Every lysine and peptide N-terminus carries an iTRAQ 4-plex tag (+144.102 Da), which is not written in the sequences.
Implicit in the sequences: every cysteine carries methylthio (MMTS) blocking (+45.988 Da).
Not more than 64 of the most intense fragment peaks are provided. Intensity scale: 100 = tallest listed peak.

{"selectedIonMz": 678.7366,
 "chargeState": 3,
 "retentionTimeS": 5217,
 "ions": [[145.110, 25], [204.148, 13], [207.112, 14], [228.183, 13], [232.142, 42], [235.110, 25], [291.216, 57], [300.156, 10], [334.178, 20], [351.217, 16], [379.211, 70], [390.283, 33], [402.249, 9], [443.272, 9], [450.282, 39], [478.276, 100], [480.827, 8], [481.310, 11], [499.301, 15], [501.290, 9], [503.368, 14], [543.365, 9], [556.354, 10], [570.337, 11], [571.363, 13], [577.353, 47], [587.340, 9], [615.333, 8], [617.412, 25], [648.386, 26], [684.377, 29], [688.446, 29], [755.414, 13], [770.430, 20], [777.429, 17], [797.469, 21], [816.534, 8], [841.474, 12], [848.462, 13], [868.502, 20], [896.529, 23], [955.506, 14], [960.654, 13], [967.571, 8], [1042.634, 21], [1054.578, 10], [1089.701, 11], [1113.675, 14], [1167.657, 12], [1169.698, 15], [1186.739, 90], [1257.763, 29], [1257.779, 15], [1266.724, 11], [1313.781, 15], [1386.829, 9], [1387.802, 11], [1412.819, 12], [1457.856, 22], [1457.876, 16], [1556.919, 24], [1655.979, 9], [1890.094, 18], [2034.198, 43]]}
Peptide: SFVVAEAPEKANLVK
Match confidence: near certain
Calculated monoisotopic mass: 2033.1886 Da
Protein: NAD(P)-dependent oxidoreductase (DN052_07925, A0A2W1KPB3)
Position in protein: 156-170
Protein's organism: Acidithiobacillus ferrooxidans
Fragment annotation:
* 145.110 = whole tag
* 204.148 = a1
* 232.142 = b1
* 291.216 = y1
* 300.156 = int VAE
* 351.217 = a2
* 379.211 = b2
* 390.283 = y2
* 402.249 = int EK
* 450.282 = a3
* 478.276 = b3
* 480.827 = y6++
* 499.301 = int PEK
* 503.368 = y3
* 570.337 = int APEK
* 577.353 = b4
* 617.412 = y4
* 648.386 = b5
* 684.377 = int PEKAN
* 688.446 = y5
* 777.429 = b6
* 797.469 = int PEKANL
* 848.462 = b7
* 960.654 = y6
* 1089.701 = y7
* 1169.698 = y8-NH3
* 1186.739 = y8
* 1257.779 = y9
* 1386.829 = y10
* 1457.856 = y11
* 1556.919 = y12
* 1655.979 = y13
* 2034.198 = prec

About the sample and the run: Species sampled: Acidithiobacillus ferrooxidans ATCC 53993. Conditions of this sample: strain: ATCC 53993; material: cells; itraq mix: control (114), adapted to 100 mM CdSO4 (115), 60 min shock in 75 mM CdSO4 (116). For digestion, trypsin was used. Which instrument? TripleTOF 5600.